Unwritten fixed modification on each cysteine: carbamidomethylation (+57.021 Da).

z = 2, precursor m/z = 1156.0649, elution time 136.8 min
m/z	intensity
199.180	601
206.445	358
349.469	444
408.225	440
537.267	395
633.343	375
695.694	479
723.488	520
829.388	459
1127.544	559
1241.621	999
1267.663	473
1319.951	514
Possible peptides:
1. LLENEETQINGFCIIENFK: 90%
Modified residues: only the fixed ones; Molecular formula: C102H159N25O34S; Theoretical neutral mass: 2310.1202 Da; Explained intensity: 52%; From protein: Retinaldehyde-binding protein 1 (RLBP1, P12271); Protein's organism: Homo sapiens; Neutral mass: 2310.115 Da; Order not shown by the fragments: L1-T7, Q8-N10, F12-I15, N17-K19
Peak labels:
1241.621 b_11+
199.180 a_2+
1127.544 y_9+
829.388 b_7+
408.225 y_3+
537.267 y_4+

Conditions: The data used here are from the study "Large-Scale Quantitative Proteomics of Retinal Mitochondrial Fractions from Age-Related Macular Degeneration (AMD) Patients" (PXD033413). Sample origin: Homo sapiens. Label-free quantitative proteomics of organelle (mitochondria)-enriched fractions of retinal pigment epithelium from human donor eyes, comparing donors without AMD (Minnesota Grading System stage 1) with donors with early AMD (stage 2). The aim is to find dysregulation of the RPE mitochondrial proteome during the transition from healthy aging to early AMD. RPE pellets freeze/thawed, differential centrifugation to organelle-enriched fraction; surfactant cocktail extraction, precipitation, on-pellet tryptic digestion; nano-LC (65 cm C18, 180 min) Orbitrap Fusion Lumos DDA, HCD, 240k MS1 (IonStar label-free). Recorded for this sample: material: retinal pigment epithelium, organelle-enriched fraction; clinical group: no AMD (Minnesota Grading System stage 1). Proteolysis was carried out with trypsin. The mass spectrometer used for acquisition was Orbitrap Fusion Lumos.